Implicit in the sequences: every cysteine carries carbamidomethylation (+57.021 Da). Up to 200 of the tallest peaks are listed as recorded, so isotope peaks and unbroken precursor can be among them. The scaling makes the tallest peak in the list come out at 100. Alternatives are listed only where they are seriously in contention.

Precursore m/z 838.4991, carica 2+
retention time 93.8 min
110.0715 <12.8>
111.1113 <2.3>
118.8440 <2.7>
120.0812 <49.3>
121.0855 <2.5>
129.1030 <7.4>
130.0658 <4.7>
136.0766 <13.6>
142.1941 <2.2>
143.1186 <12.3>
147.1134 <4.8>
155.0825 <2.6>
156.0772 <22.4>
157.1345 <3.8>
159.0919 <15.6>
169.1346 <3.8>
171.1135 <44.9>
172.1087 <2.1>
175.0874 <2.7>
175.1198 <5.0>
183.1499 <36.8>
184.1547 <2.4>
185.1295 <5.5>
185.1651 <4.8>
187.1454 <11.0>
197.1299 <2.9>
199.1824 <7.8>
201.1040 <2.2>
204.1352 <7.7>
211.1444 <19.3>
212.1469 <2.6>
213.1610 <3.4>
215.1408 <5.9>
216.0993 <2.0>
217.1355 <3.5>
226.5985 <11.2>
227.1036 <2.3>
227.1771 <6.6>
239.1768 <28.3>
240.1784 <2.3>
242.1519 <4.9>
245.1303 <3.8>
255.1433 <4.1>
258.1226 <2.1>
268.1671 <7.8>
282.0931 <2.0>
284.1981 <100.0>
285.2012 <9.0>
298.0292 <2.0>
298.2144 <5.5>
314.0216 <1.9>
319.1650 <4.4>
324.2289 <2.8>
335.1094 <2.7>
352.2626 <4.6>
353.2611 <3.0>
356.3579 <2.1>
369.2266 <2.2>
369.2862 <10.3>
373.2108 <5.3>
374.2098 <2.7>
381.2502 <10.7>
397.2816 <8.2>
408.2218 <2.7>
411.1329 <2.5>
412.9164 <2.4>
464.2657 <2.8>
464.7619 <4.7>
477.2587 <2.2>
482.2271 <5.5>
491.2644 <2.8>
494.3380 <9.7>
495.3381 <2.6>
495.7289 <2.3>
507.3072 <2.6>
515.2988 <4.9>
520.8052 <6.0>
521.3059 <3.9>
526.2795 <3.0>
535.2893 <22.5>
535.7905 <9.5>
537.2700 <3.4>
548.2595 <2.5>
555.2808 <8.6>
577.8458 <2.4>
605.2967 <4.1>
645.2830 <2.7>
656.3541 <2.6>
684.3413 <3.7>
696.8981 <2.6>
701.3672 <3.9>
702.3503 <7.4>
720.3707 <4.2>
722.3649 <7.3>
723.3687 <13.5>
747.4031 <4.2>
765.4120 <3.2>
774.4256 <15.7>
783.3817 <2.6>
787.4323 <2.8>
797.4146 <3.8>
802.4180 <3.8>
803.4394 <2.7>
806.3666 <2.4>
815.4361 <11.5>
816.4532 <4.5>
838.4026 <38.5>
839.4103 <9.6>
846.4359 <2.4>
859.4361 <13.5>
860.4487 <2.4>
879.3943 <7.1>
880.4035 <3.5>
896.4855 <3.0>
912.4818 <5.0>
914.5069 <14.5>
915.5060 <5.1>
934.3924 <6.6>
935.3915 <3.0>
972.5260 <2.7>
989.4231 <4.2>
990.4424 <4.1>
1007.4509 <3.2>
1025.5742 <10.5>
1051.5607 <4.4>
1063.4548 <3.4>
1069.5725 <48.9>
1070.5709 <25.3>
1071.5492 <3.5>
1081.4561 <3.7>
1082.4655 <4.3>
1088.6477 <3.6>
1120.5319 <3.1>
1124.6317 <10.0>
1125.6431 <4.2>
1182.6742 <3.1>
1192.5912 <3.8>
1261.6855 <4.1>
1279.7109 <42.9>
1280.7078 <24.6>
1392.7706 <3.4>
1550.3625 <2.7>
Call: VALLPIPLGTADFLVH [firm]
PTMs: none
Elemental formula: C81H130N18O20
Theoretical neutral mass: 1674.9709 Da
Error: +7.6 ppm
Intensity explained: 56%
Bond coverage: 12 of 15
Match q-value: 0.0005
Peptide ends: one end was not made by the enzyme
Order not shown by the fragments: V1-A2, A11-D12, F13-L14
Peaks accounted for:
imm. H: 110.07
imm. F: 120.08
imm. F iso1: 121.09
a2: 143.12
y1: 156.08
internal AL-CO: 157.13
b2: 171.11
internal LP-CO: 183.15
internal LP-CO iso1: 184.15
internal AL: 185.13
internal LV-CO: 185.17
internal LL-CO: 199.18
internal LP: 211.14
internal LP iso1: 212.15
internal LV: 213.16
internal LL: 227.18
y2: 255.14
internal PLG: 268.17
b3: 284.20
b3 iso1: 285.20
internal ALL: 298.21
internal LLP: 324.23
a4: 369.29
internal IPLG: 381.25
b4: 397.28
b5: 494.34
b5 iso1: 495.34
y4: 515.30
y10-H2O++: 526.28
y10++: 535.29
y10++ iso1: 535.79
internal PLGTAD: 555.28
y13++: 696.90
y6: 701.37
y7: 802.42
y8: 859.44
y9: 972.53
y10-H2O: 1051.56
y10: 1069.57
y10 iso1: 1070.57
y11: 1182.67
y12-H2O: 1261.69
y12: 1279.71
y12 iso1: 1280.71

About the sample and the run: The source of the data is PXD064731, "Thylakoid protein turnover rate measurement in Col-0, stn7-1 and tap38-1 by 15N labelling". The sample material stems from Arabidopsis thaliana. The protein sample was treated with trypsin for digestion. Tandem mass spectra were obtained on Orbitrap Exploris 240 by means of HCD fragmentation.